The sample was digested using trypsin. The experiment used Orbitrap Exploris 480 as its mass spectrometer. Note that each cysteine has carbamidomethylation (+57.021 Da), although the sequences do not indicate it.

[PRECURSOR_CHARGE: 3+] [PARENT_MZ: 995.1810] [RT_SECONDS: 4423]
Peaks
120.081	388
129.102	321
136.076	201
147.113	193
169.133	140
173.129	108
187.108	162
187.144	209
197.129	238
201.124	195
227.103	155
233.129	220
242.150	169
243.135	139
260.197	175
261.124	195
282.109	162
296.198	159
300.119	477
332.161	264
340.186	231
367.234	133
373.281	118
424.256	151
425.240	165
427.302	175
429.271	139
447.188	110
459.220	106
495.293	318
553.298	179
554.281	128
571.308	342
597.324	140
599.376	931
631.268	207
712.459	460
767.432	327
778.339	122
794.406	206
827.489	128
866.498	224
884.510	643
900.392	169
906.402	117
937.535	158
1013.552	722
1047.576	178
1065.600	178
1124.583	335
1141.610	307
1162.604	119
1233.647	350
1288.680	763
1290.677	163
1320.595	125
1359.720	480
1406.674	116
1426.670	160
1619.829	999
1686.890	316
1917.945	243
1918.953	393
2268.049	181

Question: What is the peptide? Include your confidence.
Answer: {"QISLEPVVAQPSDPYAFQEGDLPEILK": 0.99}

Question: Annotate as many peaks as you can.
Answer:
120.081	Imm-F
129.102	y1-H2O
136.076	Imm-Y
147.113	y1
169.133	internal-PV-CO
173.129	internal-IS-CO
187.144	y3++
197.129	internal-PV
201.124	internal-IS
227.103	internal-EP
233.129	internal-PY-CO
242.150	b2
243.135	internal-LE
260.197	y2
261.124	internal-PY
282.109	internal-PSD-H2O
296.198	internal-PVV
300.119	internal-PSD
332.161	internal-PYA
340.186	internal-LEP
367.234	internal-PVVA
373.281	y3
424.256	b4-H2O
425.240	b4-NH3
447.188	internal-DPYA
495.293	internal-PVVAQ
553.298	b5-H2O
554.281	b5-NH3
571.308	b5
599.376	y5
631.268	internal-PSDPYA
712.459	y6
767.432	b7
827.489	y7
866.498	b8
884.510	y8
937.535	b9
1013.552	y9
1047.576	b10-H2O
1065.600	b10
1124.583	y10-NH3
1141.610	y10
1288.680	y11
1359.720	y12
1619.829	y14
1918.953	y17